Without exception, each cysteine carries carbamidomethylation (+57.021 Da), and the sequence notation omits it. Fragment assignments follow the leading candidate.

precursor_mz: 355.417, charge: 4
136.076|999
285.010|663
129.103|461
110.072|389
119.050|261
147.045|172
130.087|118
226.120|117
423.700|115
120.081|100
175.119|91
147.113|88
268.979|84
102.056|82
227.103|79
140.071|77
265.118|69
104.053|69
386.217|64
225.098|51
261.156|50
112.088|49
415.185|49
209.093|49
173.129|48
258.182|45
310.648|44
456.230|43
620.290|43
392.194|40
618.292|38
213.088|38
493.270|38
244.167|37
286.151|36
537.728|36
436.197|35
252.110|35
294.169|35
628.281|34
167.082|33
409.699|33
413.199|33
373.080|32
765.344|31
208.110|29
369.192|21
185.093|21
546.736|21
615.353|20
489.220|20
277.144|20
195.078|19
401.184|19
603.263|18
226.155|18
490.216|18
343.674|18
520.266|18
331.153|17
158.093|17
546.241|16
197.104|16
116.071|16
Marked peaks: y1 147.113; y2 261.156; y3 392.194; y5 618.292; y7²⁺ 456.230; b6²⁺ 401.184; y1-H2O 129.103; y1-NH3 130.087; a2 265.118; int(HRPE) 520.266; Imm-E 102.056; Imm-M 104.053; Imm-H 110.072; Imm-R-NH3 112.088; Imm-Y 136.076
Assignment: YETNHRPEMNK, probability 99%
Elemental formula: C59H91N19O20S | Monoisotopic mass: 1417.6408 Da | Matched intensity: 46% | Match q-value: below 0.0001 | Residues whose order the peaks leave open: Y1-N4, H5-R6, P7-E8

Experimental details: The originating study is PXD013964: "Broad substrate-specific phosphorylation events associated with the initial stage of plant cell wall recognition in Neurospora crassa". The sample material stems from Neurospora crassa. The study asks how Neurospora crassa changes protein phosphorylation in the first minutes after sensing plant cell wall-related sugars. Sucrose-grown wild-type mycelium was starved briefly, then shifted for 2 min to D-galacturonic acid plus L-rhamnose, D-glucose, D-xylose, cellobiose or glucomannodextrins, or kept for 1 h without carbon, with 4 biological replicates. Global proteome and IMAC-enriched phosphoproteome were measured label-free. Experimental condition: strain: FGSC 2489; genotype: wild type; medium: Vogel's salts, pre-grown on 2% sucrose; treatment: cellobiose; dose: 0.5%; time: 2 minute. The protein sample was treated with trypsin for digestion. Recorded on Q Exactive.